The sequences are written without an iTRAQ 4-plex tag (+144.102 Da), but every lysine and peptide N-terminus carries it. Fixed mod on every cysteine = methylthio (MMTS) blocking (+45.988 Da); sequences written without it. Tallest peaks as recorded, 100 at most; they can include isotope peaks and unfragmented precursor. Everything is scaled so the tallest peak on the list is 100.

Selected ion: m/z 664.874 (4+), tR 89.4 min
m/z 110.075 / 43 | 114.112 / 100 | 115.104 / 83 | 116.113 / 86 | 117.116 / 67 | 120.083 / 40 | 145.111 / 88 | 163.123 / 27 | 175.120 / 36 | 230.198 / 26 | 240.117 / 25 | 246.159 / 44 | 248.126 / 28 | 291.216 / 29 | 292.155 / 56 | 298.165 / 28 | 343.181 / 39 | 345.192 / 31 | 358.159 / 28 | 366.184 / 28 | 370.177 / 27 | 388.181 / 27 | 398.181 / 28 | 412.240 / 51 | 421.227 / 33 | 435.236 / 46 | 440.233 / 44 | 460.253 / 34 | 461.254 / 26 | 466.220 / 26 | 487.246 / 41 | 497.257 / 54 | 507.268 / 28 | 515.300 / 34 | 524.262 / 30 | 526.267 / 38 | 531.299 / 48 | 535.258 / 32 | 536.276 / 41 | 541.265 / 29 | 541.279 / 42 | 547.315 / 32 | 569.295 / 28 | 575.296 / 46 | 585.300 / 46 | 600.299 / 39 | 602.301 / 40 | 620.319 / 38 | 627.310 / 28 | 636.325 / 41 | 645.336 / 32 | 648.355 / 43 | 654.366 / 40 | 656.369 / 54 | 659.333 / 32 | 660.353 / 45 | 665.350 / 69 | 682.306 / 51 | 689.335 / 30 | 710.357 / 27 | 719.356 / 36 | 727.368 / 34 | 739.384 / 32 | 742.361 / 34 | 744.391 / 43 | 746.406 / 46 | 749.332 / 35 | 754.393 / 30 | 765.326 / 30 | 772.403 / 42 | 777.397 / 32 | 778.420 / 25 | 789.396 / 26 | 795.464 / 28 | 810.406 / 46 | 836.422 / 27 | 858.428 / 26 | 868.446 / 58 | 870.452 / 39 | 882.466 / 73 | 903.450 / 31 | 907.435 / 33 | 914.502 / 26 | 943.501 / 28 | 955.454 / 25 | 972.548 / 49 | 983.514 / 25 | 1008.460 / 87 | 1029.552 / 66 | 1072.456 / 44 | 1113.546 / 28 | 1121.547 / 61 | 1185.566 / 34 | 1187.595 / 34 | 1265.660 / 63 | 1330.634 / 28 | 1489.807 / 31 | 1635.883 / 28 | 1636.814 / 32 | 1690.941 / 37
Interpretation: TGHTLVDVTVTSKGPQVTAVTTR
Reliability: 0.90
Alternatives: none
Modifications: only the fixed ones | Monoisotopic mass: 2655.4799 Da | Observed mass: 2655.467 Da | Residues whose order the peaks leave open: G2-H3, V6-D7, V8-V10, T11-K13, P15-V17, A19-T22
Annotated peaks:
ion	m/z
tag reporter	114.112
tag reporter	115.104
tag reporter	116.113
tag reporter	117.116
y1	175.120
b1	246.159
a3	412.240
b3	440.233
b4	541.279
y5	547.315
y6	648.355
b5	654.366
b7	868.446
y17-H2O 2+	943.501
y9	972.548
y10	1029.552
y13	1489.807

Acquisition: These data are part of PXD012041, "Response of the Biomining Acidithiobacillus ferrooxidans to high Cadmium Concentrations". Origin (species): Acidithiobacillus ferrooxidans ATCC 53993. The peptides result from digestion with trypsin. Spectra were acquired on TripleTOF 5600.